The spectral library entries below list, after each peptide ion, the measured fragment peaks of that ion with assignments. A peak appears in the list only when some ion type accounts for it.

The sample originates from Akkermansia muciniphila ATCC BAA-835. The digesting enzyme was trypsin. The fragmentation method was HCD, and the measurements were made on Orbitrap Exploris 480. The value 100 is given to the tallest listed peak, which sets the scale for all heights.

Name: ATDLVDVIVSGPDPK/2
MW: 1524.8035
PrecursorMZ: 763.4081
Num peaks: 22
129.102 33 y1-H2O
155.081 12 b2-H2O
201.123 19 internal DL-CO
229.117 13 internal DL
244.165 56 y2
270.108 43 b3-H2O
288.118 86 b3
328.187 17 internal DLV
373.208 41 a4
383.191 14 b4-H2O
401.202 48 b4
427.255 18 internal LVDV
472.277 13 a5
500.266 16 b5
513.264 33 y5
600.299 46 y6
615.299 18 b6
699.367 40 y7
812.451 54 y8
911.522 25 y9
1026.546 100 y10
1125.611 49 y11
Assignment confidence: 99%

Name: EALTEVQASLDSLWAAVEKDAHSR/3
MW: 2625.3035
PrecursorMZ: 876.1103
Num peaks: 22
200.139 30 internal VQ-CO
201.087 60 b2
228.134 22 internal VQ
231.096 22 internal TE
314.172 20 b3
397.208 53 b4-H2O
470.248 25 y4
526.250 27 b5-H2O
713.376 25 y6
735.381 21 y13++
792.893 20 y14++
892.953 74 y16++
928.471 100 y17++
941.489 42 y8
983.988 61 y18-NH3++
992.500 95 y18++
1012.512 42 y9
1042.038 73 y19++
1083.556 43 y10
1106.561 42 y20++
1157.079 54 y21++
1269.638 42 y11
Assignment confidence: 99%

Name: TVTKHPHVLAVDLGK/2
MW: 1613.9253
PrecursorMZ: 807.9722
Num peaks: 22
129.102 33 y1-H2O
173.129 12 a2
204.134 23 y2
230.149 30 internal TK
317.217 29 y3
432.244 21 y4
531.312 10 y5
549.314 75 b5-H2O
567.324 15 b5
584.333 10 y6-H2O
602.353 11 y6
649.864 34 b12++
706.403 11 b13++
707.910 21 y13++
715.433 11 y7
798.968 14 prec-H2O++
900.501 10 b8
951.559 14 y9
1048.616 100 y10
1183.697 13 b11
1185.673 23 y11
1298.717 22 b12
Assignment confidence: 99%